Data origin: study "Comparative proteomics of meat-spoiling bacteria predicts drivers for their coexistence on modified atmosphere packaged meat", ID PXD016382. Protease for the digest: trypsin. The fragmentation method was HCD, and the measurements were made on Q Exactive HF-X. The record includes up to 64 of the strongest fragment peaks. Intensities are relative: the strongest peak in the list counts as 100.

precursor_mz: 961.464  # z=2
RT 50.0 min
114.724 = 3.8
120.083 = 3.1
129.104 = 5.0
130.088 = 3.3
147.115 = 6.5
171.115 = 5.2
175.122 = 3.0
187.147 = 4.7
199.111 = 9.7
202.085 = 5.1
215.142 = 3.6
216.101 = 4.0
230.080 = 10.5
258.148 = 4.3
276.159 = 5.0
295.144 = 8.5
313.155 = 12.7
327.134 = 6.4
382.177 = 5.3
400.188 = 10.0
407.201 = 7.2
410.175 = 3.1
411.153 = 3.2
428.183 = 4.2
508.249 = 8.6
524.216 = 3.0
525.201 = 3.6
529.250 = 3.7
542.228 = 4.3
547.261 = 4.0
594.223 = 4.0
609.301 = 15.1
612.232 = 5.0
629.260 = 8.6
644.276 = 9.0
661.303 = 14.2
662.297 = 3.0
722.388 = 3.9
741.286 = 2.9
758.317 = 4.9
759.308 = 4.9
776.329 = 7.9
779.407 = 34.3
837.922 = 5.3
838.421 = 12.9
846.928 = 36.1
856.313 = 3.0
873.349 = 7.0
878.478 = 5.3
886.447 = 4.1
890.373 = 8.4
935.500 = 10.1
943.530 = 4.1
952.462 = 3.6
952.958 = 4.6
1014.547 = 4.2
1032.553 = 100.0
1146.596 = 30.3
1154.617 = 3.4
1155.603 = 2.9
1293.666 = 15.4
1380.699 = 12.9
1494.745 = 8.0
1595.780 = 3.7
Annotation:
- immonium F, 120.083
- y1-H2O, 129.104
- y1-NH3, 130.088
- y1, 147.115
- int. GL, 171.115
- int. LT-CO, 187.147
- int. PT, 199.111
- a2, 202.085
- int. LT, 215.142
- int. TN, 216.101
- b2, 230.080
- y2-H2O, 258.148
- y2, 276.159
- int. PTN-H2O, 295.144
- int. PTN, 313.155
- b3, 327.134
- a4, 400.188
- y3, 407.201
- b4-H2O, 410.175
- b4-NH3, 411.153
- b4, 428.183
- y4, 508.249
- b5-H2O, 524.216
- b5-NH3, 525.201
- b5, 542.228
- int. PTNSF, 547.261
- y5, 609.301
- b6-NH3, 612.232
- b6, 629.260
- int. PTNSFN, 661.303
- y6, 722.388
- b7-H2O, 758.317
- b7-NH3, 759.308
- b7, 776.329
- y7, 779.407
- y16-H2O++, 837.922
- y16-NH3++, 838.421
- y16++, 846.928
- b8-NH3, 873.349
- y8, 878.478
- b8, 890.373
- y9, 935.500
- parent-H2O++, 952.462
- parent-NH3++, 952.958
- y10-H2O, 1014.547
- y10, 1032.553
- y11, 1146.596
- y12, 1293.666
- y13, 1380.699
- y14, 1494.745
- y15, 1595.780
ID: NDPTNSFNPGVGLTTMEK 99%
Modifications: none
Explained intensity: 91%
Observed mass: 1920.913 Da